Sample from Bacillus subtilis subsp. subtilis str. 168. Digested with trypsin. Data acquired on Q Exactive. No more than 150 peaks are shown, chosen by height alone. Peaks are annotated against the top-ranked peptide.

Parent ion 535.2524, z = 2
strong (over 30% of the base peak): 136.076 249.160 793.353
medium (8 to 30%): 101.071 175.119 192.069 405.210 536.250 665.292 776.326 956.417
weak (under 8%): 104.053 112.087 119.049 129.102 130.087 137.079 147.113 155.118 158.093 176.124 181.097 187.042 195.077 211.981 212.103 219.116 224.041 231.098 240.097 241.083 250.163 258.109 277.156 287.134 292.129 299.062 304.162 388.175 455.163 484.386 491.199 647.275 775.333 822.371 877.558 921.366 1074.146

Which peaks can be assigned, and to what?
175.119 (y(1)) | 304.162 (y(2)) | 793.353 (y(6)) | 956.417 (y(7)) | 277.156 (b(2)) | 405.210 (b(3)) | 665.292 (b(5)) | 158.093 (y(1)-NH3) | 287.134 (y(2)-NH3) | 775.333 (y(6)-H2O) | 776.326 (y(6)-NH3) | 388.175 (y(6)-H2O++) | 249.160 (a(2)) | 231.098 (internal TE) | 240.097 (internal QE-H2O) | 258.109 (internal QE) | 292.129 (internal YQ) | 101.071 (imm Q) | 104.053 (imm M) | 112.087 (imm R-NH3) | 136.076 (imm Y) | 137.079 (imm Y isotope) | 176.124 (y(1) isotope) | 250.163 (a(2) isotope)

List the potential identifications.
LYQEMTER - 99%

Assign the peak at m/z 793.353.
m/z 793.353 is assigned as y(6), that is, the last 6 residues (QEMTER), charge 1+.

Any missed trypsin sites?
Missed sites: 0.

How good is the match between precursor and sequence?
We calculate m/z 535.2528, so the error is -0.7 ppm.

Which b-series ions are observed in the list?
b2, b3 and b5.